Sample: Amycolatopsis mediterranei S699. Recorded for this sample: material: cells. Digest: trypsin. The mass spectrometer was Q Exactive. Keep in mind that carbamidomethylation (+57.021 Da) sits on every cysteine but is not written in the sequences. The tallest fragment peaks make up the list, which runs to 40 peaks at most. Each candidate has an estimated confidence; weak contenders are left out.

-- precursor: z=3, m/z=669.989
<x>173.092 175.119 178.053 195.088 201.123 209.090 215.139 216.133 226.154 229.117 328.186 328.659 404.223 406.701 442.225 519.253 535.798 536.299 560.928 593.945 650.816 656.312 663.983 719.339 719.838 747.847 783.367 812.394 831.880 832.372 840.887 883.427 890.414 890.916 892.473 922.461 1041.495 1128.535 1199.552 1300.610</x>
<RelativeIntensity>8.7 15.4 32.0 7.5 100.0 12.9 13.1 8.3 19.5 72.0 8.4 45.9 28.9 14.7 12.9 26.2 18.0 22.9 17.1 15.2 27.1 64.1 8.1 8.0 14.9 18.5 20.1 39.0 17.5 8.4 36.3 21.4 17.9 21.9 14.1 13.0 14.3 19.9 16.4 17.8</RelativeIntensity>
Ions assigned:
175.119 → y1 +R
404.223 → y3 +QT
519.253 → y4 +D
656.312 → y5 +H
328.659 → y5(2+)
812.394 → y7 +GV
406.701 → y7(2+)
883.427 → y8 +A
442.225 → y8(2+)
1041.495 → y10 +GT
1128.535 → y11 +S
1300.610 → y13 +TA
650.816 → y13(2+)
719.339 → y14(2+) +H
747.847 → y15(2+) +G
783.367 → y16(2+) +A
840.887 → y17(2+) +D
560.928 → y17(3+)
890.414 → y18(2+) +V
593.945 → y18(3+)
229.117 → b2 +DL
328.186 → b3 +V
831.880 → y17-H2O(2+)
832.372 → y17-NH3(2+)
201.123 → a2
663.983 → parent-H2O(3+)
173.092 → int. TA
195.088 → int. GH
890.916 → y18(2+)+i
Ranked matches:
#1 DLVDAGHTASGTAGVHDQTR [99%]
Theoretical neutral mass: 2006.9406 Da
Explained intensity: 80%
Backbone bonds with an ion: 14 of 19
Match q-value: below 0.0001
Measured neutral mass: 2006.945 Da
Residues the ladder does not order: D1-L2, T8-A9, G11-T12, G14-V15, Q18-T19